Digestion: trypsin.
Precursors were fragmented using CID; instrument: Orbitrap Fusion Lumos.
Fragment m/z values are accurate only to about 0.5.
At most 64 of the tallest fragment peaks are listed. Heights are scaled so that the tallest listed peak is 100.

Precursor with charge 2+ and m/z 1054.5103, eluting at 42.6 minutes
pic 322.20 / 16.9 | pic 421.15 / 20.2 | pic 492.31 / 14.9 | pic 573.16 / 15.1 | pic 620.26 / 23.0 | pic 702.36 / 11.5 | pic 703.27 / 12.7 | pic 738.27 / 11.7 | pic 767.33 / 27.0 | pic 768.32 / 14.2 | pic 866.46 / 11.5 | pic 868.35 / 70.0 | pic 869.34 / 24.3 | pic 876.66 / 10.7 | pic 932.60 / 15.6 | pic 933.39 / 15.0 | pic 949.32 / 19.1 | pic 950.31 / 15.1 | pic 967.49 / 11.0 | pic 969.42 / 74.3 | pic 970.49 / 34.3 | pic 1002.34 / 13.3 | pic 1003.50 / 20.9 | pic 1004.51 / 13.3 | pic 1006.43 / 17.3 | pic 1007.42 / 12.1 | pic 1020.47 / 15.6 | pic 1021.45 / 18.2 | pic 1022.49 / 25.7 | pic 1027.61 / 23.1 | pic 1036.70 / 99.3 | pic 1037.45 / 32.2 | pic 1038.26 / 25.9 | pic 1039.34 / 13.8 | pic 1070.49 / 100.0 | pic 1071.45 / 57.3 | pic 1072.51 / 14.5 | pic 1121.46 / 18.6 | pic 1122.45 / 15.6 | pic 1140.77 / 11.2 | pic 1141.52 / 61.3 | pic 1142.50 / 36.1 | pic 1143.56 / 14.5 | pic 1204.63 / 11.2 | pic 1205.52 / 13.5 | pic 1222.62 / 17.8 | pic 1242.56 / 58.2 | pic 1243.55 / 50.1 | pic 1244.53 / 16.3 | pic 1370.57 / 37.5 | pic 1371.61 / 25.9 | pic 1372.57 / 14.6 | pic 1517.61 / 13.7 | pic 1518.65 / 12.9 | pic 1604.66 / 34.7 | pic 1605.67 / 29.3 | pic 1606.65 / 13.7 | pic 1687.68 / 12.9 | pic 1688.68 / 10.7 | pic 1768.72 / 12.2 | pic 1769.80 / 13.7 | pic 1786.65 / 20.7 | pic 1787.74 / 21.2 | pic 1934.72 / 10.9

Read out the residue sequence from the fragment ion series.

The precursor at m/z 1054.5103, charge 2+, has a neutral mass of 2107.006 Da.

y ions in order from the C-terminus, measured from water plus a proton (19.018):
y2 322.20: +303.18 = possibly F + R, or M(+15.99) + R
y3 421.15: +98.95 = V
y4 492.31: +71.16 = A
y5 620.26: +127.95 = K/Q
y6 767.33: +147.07 = possibly F, or M(+15.99)
y7 868.35: +101.02 = T
y8 969.42: +101.07 = T
y9 1070.49: +101.07 = T
y10 1141.52: +71.03 = A
y11 1242.56: +101.04 = T
y12 1370.57: +128.01 = K/Q
y13 1517.61: +147.04 = F
y14 1604.66: +87.05 = S
Final y -> MH+: 503.35 = residues not identified by this step

b series, read from the N-terminus, starting from a proton (1.007):
b(n) 738.27: +737.26 = residues not identified by this step
b(n) 866.46: +128.19 = K/Q
b(n) 967.49: +101.03 = T
b(n) 1687.68: +720.19 = residues not identified by this step
b(n) 1786.65: +98.97 = V
MH+ - H2O - last b ion: 303.35 = possibly F + R, or M(+15.99) + R

Partial sequence: [503.35]SF(K/Q)TATTT[147.07](K/Q)AV[303.18].

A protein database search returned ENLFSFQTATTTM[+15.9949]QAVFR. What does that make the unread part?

Gap 503.35 -> ENLF (503.238)
Gap 147.07 -> M[+15.9949] (147.035)
Gap 303.18 -> FR (303.170)
The peptide's calculated mass is 2107.004 Da.

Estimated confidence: very high
Annotated peaks: y2 (322.20) | y3 (421.15) | y4 (492.31) | y5 (620.26) | y6 (767.33) | y7 (868.35) | y8 (969.42) | y9 (1070.49) | y10 (1141.52) | y11 (1242.56) | y12 (1370.57) | y13 (1517.61) | y14 (1604.66) | b6 (738.27) | b7 (866.46) | b8 (967.49) | b15 (1687.68) | b16 (1786.65) | b5-H2O (573.16) | b8-H2O (949.32) | b9-H2O (1020.47) | b9-NH3 (1021.45) | b10-H2O (1121.46) | b16-H2O (1768.72) | y6 iso1 (768.32) | y7 iso1 (869.34) | y8 iso1 (970.49) | y9 iso1 (1071.45) | y10 iso1 (1142.50) | y11 iso1 (1243.55) | y12 iso1 (1371.61) | y13 iso1 (1518.65) | y14 iso1 (1605.67) | b15 iso1 (1688.68) | b16-H2O iso1 (1769.80) | b16 iso1 (1787.74)